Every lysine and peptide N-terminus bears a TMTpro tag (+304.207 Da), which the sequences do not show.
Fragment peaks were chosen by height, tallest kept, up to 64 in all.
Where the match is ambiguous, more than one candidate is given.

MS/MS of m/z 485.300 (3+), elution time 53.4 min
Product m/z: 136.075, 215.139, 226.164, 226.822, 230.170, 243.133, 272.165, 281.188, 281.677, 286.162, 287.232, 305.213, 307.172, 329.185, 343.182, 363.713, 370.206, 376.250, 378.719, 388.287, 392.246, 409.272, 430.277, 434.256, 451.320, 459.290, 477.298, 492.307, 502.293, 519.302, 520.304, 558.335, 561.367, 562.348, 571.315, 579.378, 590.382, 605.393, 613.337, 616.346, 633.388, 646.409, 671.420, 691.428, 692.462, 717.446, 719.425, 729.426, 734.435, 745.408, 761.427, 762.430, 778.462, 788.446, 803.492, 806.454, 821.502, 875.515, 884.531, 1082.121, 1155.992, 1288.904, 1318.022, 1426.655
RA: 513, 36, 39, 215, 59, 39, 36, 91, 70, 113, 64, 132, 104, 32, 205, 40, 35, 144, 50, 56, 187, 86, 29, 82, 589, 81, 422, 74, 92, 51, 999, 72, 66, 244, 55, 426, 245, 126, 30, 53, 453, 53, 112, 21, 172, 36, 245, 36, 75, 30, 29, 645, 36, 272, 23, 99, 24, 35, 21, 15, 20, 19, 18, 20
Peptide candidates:
1) SQIEIQK (near certain)
Modifications: only the fixed ones; Chemical formula: C52[13C]14H114N12[15N]4O19; Calculated monoisotopic mass: 1452.8797 Da; Share of listed intensity explained: 53%; Cleavages seen: 6 of 6; Species: Bdellovibrio bacteriovorus; Neutral mass: 1452.878 Da
Peaks accounted for: 451.320: y1, 226.164: y1²⁺, 579.378: y2, 692.462: y3, 821.502: y4, 392.246: b1, 520.304: b2, 633.388: b3, 762.430: b4, 875.515: b5, 561.367: y2-H2O, 562.348: y2-NH3, 281.677: y2-NH3²⁺, 803.492: y4-H2O, 502.293: b2-H2O, 745.408: b4-NH3, 492.307: a2, 605.393: a3, 734.435: a4, 215.139: internal IE-CO, 243.133: internal IE, 305.213: cleaved tag
Further peaks fit a co-eluting peptide: EHNVLQAIAR [z=3] - 430.277: y4, 558.335: y5, 571.315: b2, 671.420: y6, 884.531: y8

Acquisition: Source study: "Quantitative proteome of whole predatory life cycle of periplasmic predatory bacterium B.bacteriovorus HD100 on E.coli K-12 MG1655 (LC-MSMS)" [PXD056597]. Species: Bdellovibrio bacteriovorus HD100. Recorded for this sample: strain: HD100 and K-12 MG1655; material: cell pellet; genotype: wild type; medium: Ca/HEPES buffer. Proteolysis was carried out with trypsin. The instrument was Orbitrap Fusion Lumos.